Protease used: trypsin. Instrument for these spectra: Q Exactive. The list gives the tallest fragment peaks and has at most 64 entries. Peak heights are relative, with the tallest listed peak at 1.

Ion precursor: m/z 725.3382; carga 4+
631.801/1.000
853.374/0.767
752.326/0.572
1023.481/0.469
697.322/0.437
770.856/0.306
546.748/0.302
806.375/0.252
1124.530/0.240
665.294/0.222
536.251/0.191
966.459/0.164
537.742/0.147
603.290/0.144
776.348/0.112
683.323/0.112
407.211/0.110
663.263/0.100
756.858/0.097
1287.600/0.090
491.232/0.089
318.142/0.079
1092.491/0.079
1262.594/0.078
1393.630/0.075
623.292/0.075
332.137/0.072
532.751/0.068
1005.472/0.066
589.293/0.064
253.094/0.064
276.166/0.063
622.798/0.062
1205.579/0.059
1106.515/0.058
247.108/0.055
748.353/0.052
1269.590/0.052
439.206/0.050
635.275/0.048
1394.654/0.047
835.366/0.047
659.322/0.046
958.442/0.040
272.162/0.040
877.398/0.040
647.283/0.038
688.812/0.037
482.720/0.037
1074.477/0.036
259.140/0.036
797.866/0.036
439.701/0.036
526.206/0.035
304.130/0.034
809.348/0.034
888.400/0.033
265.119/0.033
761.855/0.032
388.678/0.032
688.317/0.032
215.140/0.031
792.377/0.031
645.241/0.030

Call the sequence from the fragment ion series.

Neutral precursor mass: 2897.324 Da, from m/z 725.3382 at charge 4+.

Reading from the C-terminal end, the y series starts at water plus a proton (19.018):
y2 276.166: +257.148 = a gap consistent with E + K, or R + T
y3 407.211: +131.045 = M
y4 536.251: +129.040 = E
y5 665.294: +129.043 = E
y6 752.326: +87.032 = S
y7 853.374: +101.048 = T
y8 966.459: +113.085 = L/I
y9 1023.481: +57.022 = G
y10 1124.530: +101.049 = T
y11 1287.600: +163.070 = Y
Subtracting the last y ion from MH+: 1610.73 = a gap that this step does not resolve

In the b series, reading runs from the N-terminus and begins at a proton (1.007):
b2 253.094: +252.087 = a gap consistent with D + H
b4 526.206: +273.112 = a gap consistent with C(+57.02) + L/I, or S + W
b5 663.263: +137.057 = H
b6 776.348: +113.085 = L/I
b7 877.398: +101.050 = T
b9 1092.491: +215.093 = a gap consistent with N + T, or Q + S
b10 1205.579: +113.088 = L/I
b11 1262.594: +57.015 = G
b12 1393.630: +131.036 = M

Given the precursor mass, the b ion at 1393.630 and the y ion at 1287.600 break bonds that are 218.11 apart: a gap consistent with A + F

Result: (252.087 Da)(273.112 Da)HLT(215.093 Da)LGM(218.11 Da)YTGLTSEEM(257.148 Da), incomplete where a mass is shown. L = Leu or Ile.

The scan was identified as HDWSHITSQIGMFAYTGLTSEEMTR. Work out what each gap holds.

252.087 = HD (calculated 252.086)
273.112 = WS (calculated 273.111)
215.093 = SQ (calculated 215.091)
218.11 = FA (calculated 218.106)
257.148 = TR (calculated 257.149)
Peptide mass: 2897.311 Da (calculated).

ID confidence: near certain, 99%
Assigned peaks: 276.166 (y2+); 407.211 (y3+); 536.251 (y4+); 665.294 (y5+); 752.326 (y6+); 853.374 (y7+); 966.459 (y8+); 1023.481 (y9+); 1124.530 (y10+); 1287.600 (y11+); 253.094 (b2+); 526.206 (b4+); 663.263 (b5+); 332.137 (b5++); 776.348 (b6+); 388.678 (b6++); 877.398 (b7+); 439.206 (b7++); 482.720 (b8++); 1092.491 (b9+); 546.748 (b9++); 1205.579 (b10+); 603.290 (b10++); 1262.594 (b11+); 631.801 (b11++); 1393.630 (b12+); 697.322 (b12++); 770.856 (b13++); 806.375 (b14++); 259.140 (y2-NH3+); 647.283 (y5-H2O+); 835.366 (y7-H2O+); 1005.472 (y9-H2O+); 1106.515 (y10-H2O+); 1269.590 (y11-H2O+); 1074.477 (b9-H2O+); 537.742 (b9-H2O++); 622.798 (b11-H2O++); 623.292 (b11-NH3++); 688.317 (b12-H2O++); 688.812 (b12-NH3++); 761.855 (b13-H2O++); 797.866 (b14-NH3++); 635.275 (a5+); 748.353 (a6+); 215.140 (internal IT); 247.108 (internal YT-H2O); 265.119 (internal YT); 272.162 (internal TGL)